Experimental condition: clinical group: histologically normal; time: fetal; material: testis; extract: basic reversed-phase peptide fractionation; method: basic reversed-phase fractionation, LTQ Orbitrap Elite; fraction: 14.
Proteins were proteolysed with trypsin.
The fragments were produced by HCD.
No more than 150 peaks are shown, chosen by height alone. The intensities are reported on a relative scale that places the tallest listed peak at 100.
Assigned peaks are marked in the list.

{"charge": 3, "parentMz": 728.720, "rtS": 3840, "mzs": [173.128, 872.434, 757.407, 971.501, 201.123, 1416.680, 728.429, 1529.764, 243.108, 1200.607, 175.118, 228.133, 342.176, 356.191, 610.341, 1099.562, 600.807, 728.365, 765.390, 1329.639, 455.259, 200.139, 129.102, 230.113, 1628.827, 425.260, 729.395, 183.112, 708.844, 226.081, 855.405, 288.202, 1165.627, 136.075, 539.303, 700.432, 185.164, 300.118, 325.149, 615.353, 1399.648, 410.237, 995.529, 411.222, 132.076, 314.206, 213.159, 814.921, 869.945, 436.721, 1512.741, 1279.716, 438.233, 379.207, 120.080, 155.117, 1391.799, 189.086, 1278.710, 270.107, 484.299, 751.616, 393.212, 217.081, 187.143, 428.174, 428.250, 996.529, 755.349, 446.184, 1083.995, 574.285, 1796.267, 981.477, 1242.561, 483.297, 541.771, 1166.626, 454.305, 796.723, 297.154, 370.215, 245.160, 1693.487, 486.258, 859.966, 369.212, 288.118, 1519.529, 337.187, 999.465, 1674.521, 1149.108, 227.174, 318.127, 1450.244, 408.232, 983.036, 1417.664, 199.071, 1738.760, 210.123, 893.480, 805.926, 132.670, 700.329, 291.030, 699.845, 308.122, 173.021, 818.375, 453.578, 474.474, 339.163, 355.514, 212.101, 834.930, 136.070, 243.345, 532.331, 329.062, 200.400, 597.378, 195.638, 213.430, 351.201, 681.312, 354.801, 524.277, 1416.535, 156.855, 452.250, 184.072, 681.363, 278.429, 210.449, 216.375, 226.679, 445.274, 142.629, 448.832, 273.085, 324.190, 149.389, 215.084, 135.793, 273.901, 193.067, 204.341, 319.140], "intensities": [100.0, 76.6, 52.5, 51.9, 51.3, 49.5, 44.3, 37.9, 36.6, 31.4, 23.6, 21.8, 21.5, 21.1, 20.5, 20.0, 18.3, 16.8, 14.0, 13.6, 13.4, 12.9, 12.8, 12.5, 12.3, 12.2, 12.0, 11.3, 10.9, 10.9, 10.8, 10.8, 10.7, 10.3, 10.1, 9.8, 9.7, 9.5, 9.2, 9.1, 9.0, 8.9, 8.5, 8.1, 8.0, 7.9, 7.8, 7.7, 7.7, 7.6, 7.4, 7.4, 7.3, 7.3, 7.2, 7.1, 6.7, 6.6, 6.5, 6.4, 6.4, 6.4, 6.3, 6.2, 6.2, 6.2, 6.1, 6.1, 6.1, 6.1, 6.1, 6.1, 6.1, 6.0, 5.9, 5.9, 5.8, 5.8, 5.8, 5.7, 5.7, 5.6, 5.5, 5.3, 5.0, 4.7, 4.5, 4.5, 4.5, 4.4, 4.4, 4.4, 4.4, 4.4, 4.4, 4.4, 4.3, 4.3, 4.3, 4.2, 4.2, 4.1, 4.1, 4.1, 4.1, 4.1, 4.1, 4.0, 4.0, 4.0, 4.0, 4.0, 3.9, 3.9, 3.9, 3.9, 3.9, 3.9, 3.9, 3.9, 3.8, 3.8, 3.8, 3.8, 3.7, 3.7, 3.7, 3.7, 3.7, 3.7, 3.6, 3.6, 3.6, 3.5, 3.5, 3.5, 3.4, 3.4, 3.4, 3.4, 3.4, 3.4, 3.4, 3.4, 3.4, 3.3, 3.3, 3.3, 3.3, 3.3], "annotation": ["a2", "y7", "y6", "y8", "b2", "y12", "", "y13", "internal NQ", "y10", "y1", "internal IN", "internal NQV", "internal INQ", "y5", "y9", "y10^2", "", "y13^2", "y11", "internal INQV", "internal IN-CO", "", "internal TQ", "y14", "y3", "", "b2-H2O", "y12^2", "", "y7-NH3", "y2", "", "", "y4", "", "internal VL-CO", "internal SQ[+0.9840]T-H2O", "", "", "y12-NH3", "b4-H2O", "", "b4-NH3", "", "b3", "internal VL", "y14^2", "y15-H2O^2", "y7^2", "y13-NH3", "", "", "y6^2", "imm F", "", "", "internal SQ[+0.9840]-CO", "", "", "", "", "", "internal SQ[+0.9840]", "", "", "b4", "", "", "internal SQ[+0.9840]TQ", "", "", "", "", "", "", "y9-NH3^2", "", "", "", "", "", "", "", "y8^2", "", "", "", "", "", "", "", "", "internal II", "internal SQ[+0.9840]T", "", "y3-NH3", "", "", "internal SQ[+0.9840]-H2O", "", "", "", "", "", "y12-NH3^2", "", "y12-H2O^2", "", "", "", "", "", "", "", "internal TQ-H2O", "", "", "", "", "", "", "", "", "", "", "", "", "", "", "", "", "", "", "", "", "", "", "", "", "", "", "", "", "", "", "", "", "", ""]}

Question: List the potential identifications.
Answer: SIINQVLSQ[+0.9840]TQVDFANHLR (confident)

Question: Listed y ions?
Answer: y1, y2, y3, y4, y5, y6, y7, y8, y9, y10, y11, y12, y13 and y14.

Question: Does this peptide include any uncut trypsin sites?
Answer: No missed cleavages.

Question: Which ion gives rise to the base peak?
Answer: You are looking at a2 at m/z 173.128, which corresponds to the first 2 residues (SI), charge 1+, minus CO.

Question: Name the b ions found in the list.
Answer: b2, b3 and b4.